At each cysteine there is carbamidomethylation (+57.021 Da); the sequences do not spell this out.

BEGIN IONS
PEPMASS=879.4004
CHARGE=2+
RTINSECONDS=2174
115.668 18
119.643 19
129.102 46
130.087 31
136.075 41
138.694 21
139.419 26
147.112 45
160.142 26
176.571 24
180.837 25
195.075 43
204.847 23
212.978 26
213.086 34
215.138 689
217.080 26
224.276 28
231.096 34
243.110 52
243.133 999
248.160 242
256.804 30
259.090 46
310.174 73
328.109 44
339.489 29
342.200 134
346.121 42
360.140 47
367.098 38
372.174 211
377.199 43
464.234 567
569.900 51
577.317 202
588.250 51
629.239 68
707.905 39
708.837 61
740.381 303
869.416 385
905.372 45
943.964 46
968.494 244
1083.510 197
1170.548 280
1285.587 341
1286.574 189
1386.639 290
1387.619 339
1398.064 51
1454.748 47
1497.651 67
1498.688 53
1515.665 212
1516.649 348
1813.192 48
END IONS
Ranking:
- IEETDSDVEYISETK (0.99)
Error: -1.6 ppm
Explained intensity: 70%
Protein match: MORC family CW-type zinc finger protein 1 (MORC1, Q86VD1)
Taxon: Homo sapiens
Neutral mass: 1756.786 Da
Interpreted peaks: 147.11 (y1), 248.16 (y2), 377.20 (y3), 464.23 (y4), 577.32 (y5), 740.38 (y6), 869.42 (y7), 968.49 (y8), 1083.51 (y9), 1170.55 (y10), 1285.59 (y11), 1515.67 (y13), 243.13 (b2), 372.17 (b3), 588.25 (b5), 129.10 (y1-H2O), 130.09 (y1-NH3), 1497.65 (y13-H2O), 215.14 (a2), 213.09 (int ET-H2O), 217.08 (int TD), 231.10 (int ET), 259.09 (int EE), 346.12 (int ETD), 360.14 (int EET), 136.08 (Y immonium)

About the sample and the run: The sample material stems from Homo sapiens. Fragmentation mode: HCD.